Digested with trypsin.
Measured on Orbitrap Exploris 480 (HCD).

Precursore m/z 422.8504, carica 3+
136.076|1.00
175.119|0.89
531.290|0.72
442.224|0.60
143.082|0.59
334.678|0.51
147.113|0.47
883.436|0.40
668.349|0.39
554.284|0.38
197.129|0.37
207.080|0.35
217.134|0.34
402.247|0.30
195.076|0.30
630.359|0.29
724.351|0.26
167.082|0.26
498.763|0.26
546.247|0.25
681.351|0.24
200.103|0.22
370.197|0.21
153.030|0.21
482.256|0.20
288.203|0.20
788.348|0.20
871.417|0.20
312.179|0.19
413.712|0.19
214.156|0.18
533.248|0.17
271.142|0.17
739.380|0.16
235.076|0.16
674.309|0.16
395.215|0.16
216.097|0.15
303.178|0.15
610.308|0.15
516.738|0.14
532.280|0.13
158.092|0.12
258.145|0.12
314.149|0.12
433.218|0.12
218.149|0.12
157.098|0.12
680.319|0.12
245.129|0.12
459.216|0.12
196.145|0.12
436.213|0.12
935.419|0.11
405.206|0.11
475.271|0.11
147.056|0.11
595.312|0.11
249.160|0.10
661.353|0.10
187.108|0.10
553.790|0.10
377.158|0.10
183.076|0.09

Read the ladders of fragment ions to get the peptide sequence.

The precursor sits at m/z 422.8504 with charge 3+, so the neutral mass is 1265.529 Da.

y series read C-terminus first; origin at water plus a proton (19.018):
y1 175.119: +156.101 = R
y2 312.179: +137.060 = H
y3 459.216: +147.037 = M(+15.99)
y4 546.247: +87.031 = S
y5 674.309: +128.062 = Q
y6 788.348: +114.039 = N
y7 935.419: +147.071 = F
Last y ion to whole peptide (MH+): 331.12 = unidentified residues

That gives [gap 331.12]FNQSM[Oxidation]HR; these steps do not settle the rest.

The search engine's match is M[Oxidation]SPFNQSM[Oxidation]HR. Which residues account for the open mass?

331.12 Da is M[Oxidation]SP, whose residues add up to 331.120.
The peptide's calculated mass is 1265.528 Da.

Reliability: 99%
Identified fragments: 175.119 -> y1 | 207.080 -> a2 | 724.351 -> y6-CH4SO | 546.247 -> y4 | 788.348 -> y6 | 871.417 -> y7-CH4SO | 312.179 -> y2 | 235.076 -> b2 | 674.309 -> y5 | 395.215 -> y3-CH4SO | 610.308 -> y5-CH4SO | 516.738 -> y8++ | 158.092 -> y1-NH3 | 459.216 -> y3 | 935.419 -> y7
Probable second peptide in the scan: AAQLGSAHEVQR [z=3] - 143.082 -> b2 | 271.142 -> b3 | 303.178 -> y2 | 402.247 -> y3 | 531.290 -> y4 | 668.349 -> y5 | 883.436 -> y8